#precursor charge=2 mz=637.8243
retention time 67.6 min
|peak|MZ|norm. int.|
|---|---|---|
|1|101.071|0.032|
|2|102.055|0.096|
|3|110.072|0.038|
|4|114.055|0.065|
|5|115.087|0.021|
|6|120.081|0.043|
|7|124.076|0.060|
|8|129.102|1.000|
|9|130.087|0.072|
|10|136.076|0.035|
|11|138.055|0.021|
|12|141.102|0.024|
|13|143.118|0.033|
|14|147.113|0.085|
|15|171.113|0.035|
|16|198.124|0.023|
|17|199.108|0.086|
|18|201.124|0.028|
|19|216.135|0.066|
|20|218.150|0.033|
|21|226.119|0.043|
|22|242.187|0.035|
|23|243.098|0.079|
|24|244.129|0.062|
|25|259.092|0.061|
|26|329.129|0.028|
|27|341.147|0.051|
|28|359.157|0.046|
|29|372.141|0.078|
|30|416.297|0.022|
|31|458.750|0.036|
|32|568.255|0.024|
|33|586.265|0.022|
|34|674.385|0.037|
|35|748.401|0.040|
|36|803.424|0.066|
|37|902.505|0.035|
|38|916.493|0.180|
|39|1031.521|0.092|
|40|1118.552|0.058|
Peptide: [+57.0215]-VSDPAC[+57.0215]GSIIAK (probable, 90%)
Mods: carbamidomethylation on the N-terminus and carbamidomethylation on C6
Calculated monoisotopic mass: 1273.6336 Da
From protein: Deoxyribonuclease-1-like 2 (DNASE1L2, Q92874)
Location: 37-48
Organism: Homo sapiens
Precursor neutral mass: 1273.634 Da
Order not fixed by the main ion series: P4-A5, C6-I10
Interpreted peaks:
| m/z | ion |
|---|---|
| 129.102 | a1 |
| 130.087 | y1-NH3 |
| 147.113 | y1 |
| 201.124 | y2-NH3 |
| 216.135 | a2 |
| 218.150 | y2 |
| 226.119 | b2-H2O |
| 244.129 | b2 |
| 329.129 | internal PAC[+57.0215] |
| 341.147 | b3-H2O |
| 359.157 | b3 |
| 458.750 | y9^2+ |
| 586.265 | internal PAC[+57.0215]GSI |
| 748.401 | y7 |
| 916.493 | y9 |
| 1031.521 | y10 |
| 1118.552 | y11 |

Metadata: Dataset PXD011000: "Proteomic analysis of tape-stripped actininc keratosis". The specimen is from Homo sapiens. Sample conditions: material: skin stratum corneum (tape strip); clinical group: actinic keratosis lesion. The protein sample was treated with trypsin for digestion. Note that the data were acquired on Q Exactive with HCD fragmentation.